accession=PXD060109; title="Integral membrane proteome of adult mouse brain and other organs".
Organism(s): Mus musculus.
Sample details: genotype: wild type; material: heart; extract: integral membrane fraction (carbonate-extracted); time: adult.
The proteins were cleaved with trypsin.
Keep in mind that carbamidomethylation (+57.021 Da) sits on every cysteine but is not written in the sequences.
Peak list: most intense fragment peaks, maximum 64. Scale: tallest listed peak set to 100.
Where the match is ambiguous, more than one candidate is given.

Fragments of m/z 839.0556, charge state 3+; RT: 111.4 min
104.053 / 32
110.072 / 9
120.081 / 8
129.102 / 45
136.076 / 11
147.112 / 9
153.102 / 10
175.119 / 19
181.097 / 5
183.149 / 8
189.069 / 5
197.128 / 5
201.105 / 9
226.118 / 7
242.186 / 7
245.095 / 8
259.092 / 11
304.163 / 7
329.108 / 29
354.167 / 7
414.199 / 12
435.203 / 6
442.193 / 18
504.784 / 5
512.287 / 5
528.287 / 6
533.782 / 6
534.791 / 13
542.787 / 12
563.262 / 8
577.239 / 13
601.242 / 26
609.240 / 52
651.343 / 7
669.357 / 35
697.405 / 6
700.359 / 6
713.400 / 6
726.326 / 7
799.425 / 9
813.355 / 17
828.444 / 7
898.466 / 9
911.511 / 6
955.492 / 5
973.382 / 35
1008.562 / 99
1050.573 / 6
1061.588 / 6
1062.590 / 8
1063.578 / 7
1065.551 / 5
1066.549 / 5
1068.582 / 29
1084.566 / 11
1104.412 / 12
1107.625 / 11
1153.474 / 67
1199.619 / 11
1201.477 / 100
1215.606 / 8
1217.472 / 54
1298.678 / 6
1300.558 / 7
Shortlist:
1) EEIKPVMALGM[Oxidation]VPMCSYQMER - 65%
2) EEIKPVMALGMVPM[Oxidation]CSYQMER - 25%
3) EEIKPVM[Oxidation]ALGMVPMCSYQMER - 10%
Species: Mus musculus; Neutral mass: 2514.145 Da
Identified fragments (best match): 1201.48 is y_9, 973.38 is y_7, 104.05 is Imm-M, 1068.58 is b_10, 601.24 is y_9^2, 175.12 is y_1, 813.36 is y_6, 534.79 is b_10^2, 1104.41 is y_8, 136.08 is Imm-Y, 259.09 is b_2, 898.47 is b_8, 1215.61 is b_11, 563.26 is y_4, 726.33 is y_5, 304.16 is y_2, 1300.56 is y_10, 354.17 is b_3-H2O, 1050.57 is b_10-H2O, 435.20 is y_3, 512.29 is internal PVMAL